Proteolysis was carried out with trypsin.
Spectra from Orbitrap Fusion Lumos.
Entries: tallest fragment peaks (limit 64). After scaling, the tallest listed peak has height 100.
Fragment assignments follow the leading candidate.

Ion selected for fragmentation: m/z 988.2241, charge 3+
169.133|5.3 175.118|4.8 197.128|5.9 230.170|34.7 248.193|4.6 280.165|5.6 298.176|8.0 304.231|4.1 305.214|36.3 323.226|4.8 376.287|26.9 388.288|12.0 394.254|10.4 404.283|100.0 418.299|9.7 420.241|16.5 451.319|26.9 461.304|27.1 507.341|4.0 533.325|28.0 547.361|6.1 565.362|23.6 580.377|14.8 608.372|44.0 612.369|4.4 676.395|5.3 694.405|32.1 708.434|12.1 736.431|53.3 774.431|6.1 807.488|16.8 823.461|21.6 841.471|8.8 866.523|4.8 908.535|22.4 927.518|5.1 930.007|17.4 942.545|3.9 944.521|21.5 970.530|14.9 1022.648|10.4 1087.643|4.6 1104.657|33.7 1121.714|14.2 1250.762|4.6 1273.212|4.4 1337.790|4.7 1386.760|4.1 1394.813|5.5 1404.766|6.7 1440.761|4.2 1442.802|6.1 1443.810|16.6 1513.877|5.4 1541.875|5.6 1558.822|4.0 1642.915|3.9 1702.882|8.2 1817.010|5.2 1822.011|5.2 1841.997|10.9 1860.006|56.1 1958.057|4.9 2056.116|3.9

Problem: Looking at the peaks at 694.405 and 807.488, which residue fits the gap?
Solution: Taking the difference yields 113.083, in agreement with leucine or isoleucine (L/I), residue mass 113.084.

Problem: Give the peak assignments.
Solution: 305.21 is cleaved tag, 1104.66 is y7, 694.41 is y3, 451.32 is y1, 565.36 is y2, 908.54 is y5, 930.01 is b12++, 807.49 is y4, 420.24 is b1, 1121.71 is b5, 1022.65 is b4, 298.18 is int. PVT, 1541.88 is b9, 280.17 is int. PVT-H2O, 1394.81 is b8, 1513.88 is a9, 676.40 is y3-H2O, 1337.79 is b7, 1250.76 is b6, 1642.92 is b10

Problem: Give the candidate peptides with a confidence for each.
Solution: [+304.2071]-DGK[+304.2071]LVESGFTTDPVTIENK[+304.2071] - 99%

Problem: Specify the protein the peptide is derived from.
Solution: Immunoglobulin heavy constant mu (Ighm, P01872), residues 152 to 170.

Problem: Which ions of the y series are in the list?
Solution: y1, y2, y3, y4, y5 and y7.

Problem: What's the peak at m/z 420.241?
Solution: That's b1 at m/z 420.241, in other words the first residue (D), charge 1+.